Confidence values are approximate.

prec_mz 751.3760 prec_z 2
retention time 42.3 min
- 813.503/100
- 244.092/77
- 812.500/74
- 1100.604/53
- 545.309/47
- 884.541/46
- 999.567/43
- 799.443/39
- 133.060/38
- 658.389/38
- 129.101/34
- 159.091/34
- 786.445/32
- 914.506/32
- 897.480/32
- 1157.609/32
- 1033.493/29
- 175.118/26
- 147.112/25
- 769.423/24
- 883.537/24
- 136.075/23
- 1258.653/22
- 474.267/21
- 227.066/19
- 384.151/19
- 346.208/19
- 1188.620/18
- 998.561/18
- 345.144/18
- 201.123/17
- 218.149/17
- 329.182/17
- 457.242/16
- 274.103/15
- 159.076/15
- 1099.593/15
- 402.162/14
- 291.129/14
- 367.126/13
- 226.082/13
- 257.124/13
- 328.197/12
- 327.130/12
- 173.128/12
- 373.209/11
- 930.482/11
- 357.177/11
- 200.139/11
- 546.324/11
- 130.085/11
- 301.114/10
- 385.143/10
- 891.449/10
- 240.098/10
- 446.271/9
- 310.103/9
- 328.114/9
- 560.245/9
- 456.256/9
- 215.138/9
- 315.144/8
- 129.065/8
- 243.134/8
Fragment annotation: 244.092 -> b2, 545.309 -> y5, 658.389 -> y6, 129.101 -> y1-H2O, 159.091 -> imm W, 786.445 -> y7, 914.506 -> y8, 897.480 -> y8-NH3, 1157.609 -> y10, 147.112 -> y1, 769.423 -> y7-NH3, 1258.653 -> y11, 474.267 -> y4, 227.066 -> b2-NH3, 384.151 -> b4-H2O, 346.208 -> y3, 345.144 -> b3, 201.123 -> y2-NH3, 218.149 -> y2, 329.182 -> y3-NH3, 457.242 -> y4-NH3, 159.076 -> int(TG), 402.162 -> b4, 226.082 -> b2-H2O, 257.124 -> int(QQ), 328.197 -> y3-H2O, 327.130 -> b3-H2O, 200.139 -> y2-H2O, 130.085 -> y1-NH3, 328.114 -> b3-NH3, 456.256 -> y4-H2O, 315.144 -> int(WQ)
Ranked matches:
1) DQTGWQQLAQQAK (99%)
PTMs: none | Formula: C64H100N20O22 | Calculated mass: 1500.7321 Da | Neutral mass: 1500.737 Da | Order taken from the database: D1-Q2

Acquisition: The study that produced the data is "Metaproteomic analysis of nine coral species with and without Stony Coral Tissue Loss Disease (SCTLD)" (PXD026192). Metaproteomic survey of the coral holobiont in nine reef-building coral species sampled as apparently healthy colonies or colonies with Stony Coral Tissue Loss Disease (SCTLD), to find molecular traits of disease progression shared across species. The runs here cover six species. Sample conditions: organism: Meandrina meandrites; material: coral nubbin (tissue with skeleton). The peptides result from digestion with trypsin. Run on Orbitrap Fusion Lumos.